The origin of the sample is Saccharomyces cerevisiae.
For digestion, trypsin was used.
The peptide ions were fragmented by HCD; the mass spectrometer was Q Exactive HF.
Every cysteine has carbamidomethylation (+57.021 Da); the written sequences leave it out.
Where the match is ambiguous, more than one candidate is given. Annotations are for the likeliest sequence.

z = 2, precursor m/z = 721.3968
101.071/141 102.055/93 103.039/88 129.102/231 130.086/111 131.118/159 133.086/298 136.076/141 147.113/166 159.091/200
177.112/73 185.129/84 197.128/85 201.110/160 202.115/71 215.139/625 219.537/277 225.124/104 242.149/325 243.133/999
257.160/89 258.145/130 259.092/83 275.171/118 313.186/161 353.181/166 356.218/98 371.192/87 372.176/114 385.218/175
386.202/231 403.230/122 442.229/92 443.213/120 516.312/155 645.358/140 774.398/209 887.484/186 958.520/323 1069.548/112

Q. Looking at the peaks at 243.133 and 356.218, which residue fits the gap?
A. Delta = 113.085; match: leucine or isoleucine (L/I) (residue mass 113.084).

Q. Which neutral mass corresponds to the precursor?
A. The calculation (m/z − 1.00728) × 2 returns 1440.779 Da.

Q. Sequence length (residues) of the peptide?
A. A total of 12 residues.

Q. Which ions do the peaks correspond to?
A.
ion	m/z
y1	147.113
y2	275.171
y3	403.230
y4	516.312
y5	645.358
y6	774.398
y7	887.484
y8	958.520
b2	243.133
b3	356.218
y1-H2O	129.102
y1-NH3	130.086
y2-H2O	257.160
y2-NH3	258.145
y3-H2O	385.218
y3-NH3	386.202
y9-NH3	1069.548
b2-H2O	225.124
a2	215.139
internal AL	185.129
internal LQ	242.149
internal EE	259.092
internal LQA	313.186
internal ELQ-H2O	353.181
internal ELQ	371.192
internal LEE	372.176
internal ELQA	442.229
internal ALEE	443.213
Q immonium	101.071
E immonium	102.055

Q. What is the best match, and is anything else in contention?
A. IELQALEEIQQK
Conf.: very high, 99%